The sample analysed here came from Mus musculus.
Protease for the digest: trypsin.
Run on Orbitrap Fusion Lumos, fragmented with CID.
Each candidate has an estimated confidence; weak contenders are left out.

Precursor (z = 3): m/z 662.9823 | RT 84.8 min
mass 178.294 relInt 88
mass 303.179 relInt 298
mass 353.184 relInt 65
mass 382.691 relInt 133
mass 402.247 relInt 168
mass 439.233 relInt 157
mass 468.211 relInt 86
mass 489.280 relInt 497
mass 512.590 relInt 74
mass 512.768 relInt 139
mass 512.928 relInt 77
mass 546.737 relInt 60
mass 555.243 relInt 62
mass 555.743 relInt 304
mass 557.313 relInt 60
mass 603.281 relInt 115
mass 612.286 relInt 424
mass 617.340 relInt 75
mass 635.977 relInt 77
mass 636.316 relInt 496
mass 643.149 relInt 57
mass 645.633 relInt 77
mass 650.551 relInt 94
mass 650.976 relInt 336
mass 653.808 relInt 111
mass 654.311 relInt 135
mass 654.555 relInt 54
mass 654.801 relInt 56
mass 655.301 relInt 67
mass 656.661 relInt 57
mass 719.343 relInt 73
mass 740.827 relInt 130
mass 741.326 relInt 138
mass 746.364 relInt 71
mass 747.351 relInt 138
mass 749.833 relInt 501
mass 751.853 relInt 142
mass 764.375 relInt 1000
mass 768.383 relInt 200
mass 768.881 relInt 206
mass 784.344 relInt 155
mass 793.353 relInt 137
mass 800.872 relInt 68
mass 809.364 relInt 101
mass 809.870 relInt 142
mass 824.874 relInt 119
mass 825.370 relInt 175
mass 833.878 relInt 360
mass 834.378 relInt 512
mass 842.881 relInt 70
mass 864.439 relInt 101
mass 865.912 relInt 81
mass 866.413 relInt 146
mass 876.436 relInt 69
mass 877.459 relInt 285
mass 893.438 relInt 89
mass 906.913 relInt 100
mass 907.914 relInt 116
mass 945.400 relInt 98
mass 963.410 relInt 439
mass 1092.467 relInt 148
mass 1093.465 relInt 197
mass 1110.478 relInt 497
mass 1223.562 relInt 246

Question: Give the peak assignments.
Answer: y2 = 303.18, y3 = 402.25, y4 = 489.28, y5 = 636.32, y6 = 764.38, y6²⁺ = 382.69, y7 = 877.46, y7²⁺ = 439.23, y8²⁺ = 512.77, y12²⁺ = 751.85, y13²⁺ = 809.36, y14²⁺ = 865.91, b6 = 719.34, b8 = 963.41, b9 = 1110.48, b10 = 1223.56, y6-H2O = 746.36, y6-NH3 = 747.35, b3-NH3 = 353.18, b4-NH3 = 468.21, b5-NH3 = 555.24, b8-H2O = 945.40, b9-H2O = 1092.47, y13²⁺ isotope = 809.87, y14²⁺ isotope = 866.41, b9-H2O isotope = 1093.47

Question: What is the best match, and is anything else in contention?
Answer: QQLDSFDEFIQM(+15.99)SVQR
Est. probability: 0.99